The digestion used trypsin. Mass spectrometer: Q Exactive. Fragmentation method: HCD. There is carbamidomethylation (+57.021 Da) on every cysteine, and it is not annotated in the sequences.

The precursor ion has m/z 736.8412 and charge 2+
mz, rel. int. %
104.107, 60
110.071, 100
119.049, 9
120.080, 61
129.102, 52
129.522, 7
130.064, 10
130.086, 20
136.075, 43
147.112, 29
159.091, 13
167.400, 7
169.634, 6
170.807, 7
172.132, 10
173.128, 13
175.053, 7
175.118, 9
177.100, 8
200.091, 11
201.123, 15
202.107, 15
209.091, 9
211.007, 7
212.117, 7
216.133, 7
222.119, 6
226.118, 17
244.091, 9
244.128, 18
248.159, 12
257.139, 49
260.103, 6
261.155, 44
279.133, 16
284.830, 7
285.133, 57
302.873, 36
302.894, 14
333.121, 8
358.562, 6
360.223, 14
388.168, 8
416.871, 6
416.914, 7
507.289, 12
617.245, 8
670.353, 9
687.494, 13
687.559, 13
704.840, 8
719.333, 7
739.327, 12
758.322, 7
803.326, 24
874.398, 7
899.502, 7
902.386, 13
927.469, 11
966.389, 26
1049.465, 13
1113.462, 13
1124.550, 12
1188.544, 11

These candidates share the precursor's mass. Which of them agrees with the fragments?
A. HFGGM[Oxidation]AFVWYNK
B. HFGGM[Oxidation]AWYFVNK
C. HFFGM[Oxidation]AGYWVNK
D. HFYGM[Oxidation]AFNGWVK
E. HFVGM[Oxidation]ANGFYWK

HFGGM[Oxidation]AWYFVNK (B).

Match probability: 99%
Ion assignments:
110.071,immonium H
120.080,immonium F
285.133,b2
129.102,y1-H2O
257.139,a2
261.155,y2
136.075,immonium Y
147.112,y1
966.389,b8
803.326,b7
130.086,y1-NH3
244.128,y2-NH3
360.223,y3
159.091,immonium W
902.386,b8-CH4SO
1113.462,b9
507.289,y4
1124.550,y10-CH4SO
739.327,b7-CH4SO
927.469,y7
1188.544,y10
670.353,y5
617.245,b6
333.121,int. GGM[Oxidation]A
704.840,p-CH4SO^2+